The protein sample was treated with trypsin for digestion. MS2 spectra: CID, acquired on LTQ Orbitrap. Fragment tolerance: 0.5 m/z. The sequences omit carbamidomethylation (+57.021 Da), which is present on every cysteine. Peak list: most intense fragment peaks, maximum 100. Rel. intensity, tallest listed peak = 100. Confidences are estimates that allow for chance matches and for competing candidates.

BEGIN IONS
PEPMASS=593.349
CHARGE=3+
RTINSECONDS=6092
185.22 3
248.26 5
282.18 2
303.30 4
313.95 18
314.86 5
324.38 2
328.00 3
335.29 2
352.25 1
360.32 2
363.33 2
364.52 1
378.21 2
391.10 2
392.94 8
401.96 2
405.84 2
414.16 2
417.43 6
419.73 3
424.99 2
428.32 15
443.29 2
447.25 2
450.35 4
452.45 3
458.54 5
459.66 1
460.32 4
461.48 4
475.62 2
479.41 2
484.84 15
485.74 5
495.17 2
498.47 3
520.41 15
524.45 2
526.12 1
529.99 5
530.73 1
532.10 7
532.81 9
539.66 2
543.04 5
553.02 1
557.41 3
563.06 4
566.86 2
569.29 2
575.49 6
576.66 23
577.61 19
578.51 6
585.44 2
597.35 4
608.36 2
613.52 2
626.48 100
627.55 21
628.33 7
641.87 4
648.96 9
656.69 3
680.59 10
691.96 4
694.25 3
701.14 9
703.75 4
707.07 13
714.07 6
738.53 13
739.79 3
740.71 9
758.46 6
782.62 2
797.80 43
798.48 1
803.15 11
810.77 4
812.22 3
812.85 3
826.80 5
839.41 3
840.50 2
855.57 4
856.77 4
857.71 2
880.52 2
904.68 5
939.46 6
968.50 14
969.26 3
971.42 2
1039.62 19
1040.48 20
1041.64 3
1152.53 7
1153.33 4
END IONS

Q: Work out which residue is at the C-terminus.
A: R, arginine.

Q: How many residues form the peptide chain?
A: Its length is 16 residues.

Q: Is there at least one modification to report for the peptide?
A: No, nothing to report.

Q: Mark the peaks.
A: {"303.30": "y2 +QR", "626.48": "y5 +PLL", "313.95": "y5^2", "939.46": "y8 +EAL", "797.80": "y14^2", "185.22": "b2 +IA", "597.35": "b6", "839.41": "b8 +EI", "968.50": "b9 +E", "484.84": "b9^2", "1039.62": "b10 +A", "520.41": "b10^2", "1152.53": "b11 +L", "576.66": "b11^2", "738.53": "b14^2 +PLL", "627.55": "y5 13C", "840.50": "b8 13C", "1153.33": "b11 13C"}

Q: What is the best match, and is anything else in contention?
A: IAPIMAEIEALPLLQR
Confidence: 99%

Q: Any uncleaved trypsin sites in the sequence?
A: Missed cleavages: none.

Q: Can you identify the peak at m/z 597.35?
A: m/z 597.35: b6, the first 6 residues (IAPIMA), charge 1+.

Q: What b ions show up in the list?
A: b2, b6, b8, b9, b10, b11 and b14.